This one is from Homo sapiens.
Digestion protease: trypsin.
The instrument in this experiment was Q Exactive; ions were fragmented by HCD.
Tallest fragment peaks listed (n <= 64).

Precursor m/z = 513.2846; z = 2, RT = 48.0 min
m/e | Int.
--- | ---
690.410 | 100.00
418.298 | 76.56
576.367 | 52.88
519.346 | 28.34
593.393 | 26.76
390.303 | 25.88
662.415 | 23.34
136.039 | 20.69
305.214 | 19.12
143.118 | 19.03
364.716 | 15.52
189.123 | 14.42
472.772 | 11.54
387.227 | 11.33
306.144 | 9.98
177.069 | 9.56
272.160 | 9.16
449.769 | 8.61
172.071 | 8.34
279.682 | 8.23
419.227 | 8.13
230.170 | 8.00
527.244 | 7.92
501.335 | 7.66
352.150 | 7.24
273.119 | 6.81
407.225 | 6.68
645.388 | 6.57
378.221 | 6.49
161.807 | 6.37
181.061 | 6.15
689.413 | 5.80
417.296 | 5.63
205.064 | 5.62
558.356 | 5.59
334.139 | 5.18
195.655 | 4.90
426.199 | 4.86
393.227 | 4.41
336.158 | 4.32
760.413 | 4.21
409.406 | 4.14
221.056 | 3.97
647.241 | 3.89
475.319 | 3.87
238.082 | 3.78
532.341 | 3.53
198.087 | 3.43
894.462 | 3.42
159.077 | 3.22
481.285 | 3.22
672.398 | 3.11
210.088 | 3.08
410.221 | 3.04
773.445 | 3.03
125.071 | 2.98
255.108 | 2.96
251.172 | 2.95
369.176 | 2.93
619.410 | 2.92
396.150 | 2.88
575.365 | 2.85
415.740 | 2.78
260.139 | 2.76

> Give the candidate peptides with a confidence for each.
(+304.21)-ITGNM(+15.99)GL (near certain, 99%)

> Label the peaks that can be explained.
int(TG) 159.077
int(GN) 172.071
int(M(+15.99)G-CO) 177.069
y2 189.123
int(M(+15.99)G) 205.064
int(TGN-H2O) 255.108
y3-CH4SO 272.160
int(TGN) 273.119
whole tag 305.214
y3 336.158
a1 390.303
b1 418.298
p-CH4SO^2 481.285
b2-H2O 501.335
b2 519.346
b3-H2O 558.356
b3 576.367
a4 662.415
b4-H2O 672.398
b4 690.410
b5-CH4SO 773.445
b6 894.462

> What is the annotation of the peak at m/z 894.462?
At m/z 894.462: b6, corresponding to the first 6 residues (ITGNMG), charge 1+.